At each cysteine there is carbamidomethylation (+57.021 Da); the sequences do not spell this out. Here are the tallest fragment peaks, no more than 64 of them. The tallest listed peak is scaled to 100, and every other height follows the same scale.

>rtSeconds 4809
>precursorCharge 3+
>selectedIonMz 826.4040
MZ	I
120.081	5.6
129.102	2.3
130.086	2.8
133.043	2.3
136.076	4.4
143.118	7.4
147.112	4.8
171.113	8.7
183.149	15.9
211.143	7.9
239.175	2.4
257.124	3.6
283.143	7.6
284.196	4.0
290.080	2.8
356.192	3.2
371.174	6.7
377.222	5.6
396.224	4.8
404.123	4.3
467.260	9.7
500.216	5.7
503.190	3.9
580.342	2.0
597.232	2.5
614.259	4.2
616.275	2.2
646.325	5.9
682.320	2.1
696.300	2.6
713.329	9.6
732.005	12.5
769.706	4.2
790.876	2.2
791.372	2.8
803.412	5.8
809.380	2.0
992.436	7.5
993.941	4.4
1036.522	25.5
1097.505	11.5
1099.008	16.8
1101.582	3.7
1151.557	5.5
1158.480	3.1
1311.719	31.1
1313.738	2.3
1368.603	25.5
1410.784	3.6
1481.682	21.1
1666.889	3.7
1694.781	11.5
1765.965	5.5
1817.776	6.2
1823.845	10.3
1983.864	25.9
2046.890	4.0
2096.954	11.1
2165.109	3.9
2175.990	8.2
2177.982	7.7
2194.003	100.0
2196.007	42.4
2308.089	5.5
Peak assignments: 147.112 y1, 377.222 y3, 646.325 y6, 1036.522 y9, 1151.557 y10, 1368.603 y12, 1481.682 y13, 790.876 y14++, 1694.781 y15, 1823.845 y16, 1983.864 y17, 992.436 y17++, 2096.954 y18, 2194.003 y19, 1097.505 y19++, 732.005 y19+++, 171.113 b2, 284.196 b3, 129.102 y1-H2O, 130.086 y1-NH3, 2175.990 y19-H2O, 143.118 a2, 183.149 internal IP-CO, 211.143 internal IP, 290.080 internal CE, 371.174 internal PLC, 404.123 internal CEN, 500.216 internal PLCE, 503.190 internal CENV, 614.259 internal PLCEN, 713.329 internal PLCENV, 120.081 immonium F, 133.043 immonium C(cam), 791.372 y14++ isotope
Candidate sequences:
1. GLIPLCENVIGCN[+0.9840]SFRPGDMVK - very strong, 99%
Modified residues: deamidation on N13
Formula: C106H173N29O33S3
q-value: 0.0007
Protein: Cytosol aminopeptidase (S-Lap2, Q9VSM7)

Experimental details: Sampled organism(s): Drosophila melanogaster. Sperm in LDS buffer with reducing agent, 1D SDS-PAGE, in-gel trypsin digestion; nano C18 EASY-spray column, 120 min acetonitrile gradient; Q Exactive, data-dependent Top 20 MS/MS. Recorded for this sample: strain: w1118; material: sperm from seminal vesicles; time: 7 days old; medium: cornmeal medium. Protease for the digest: trypsin. Instrument of acquisition: Q Exactive.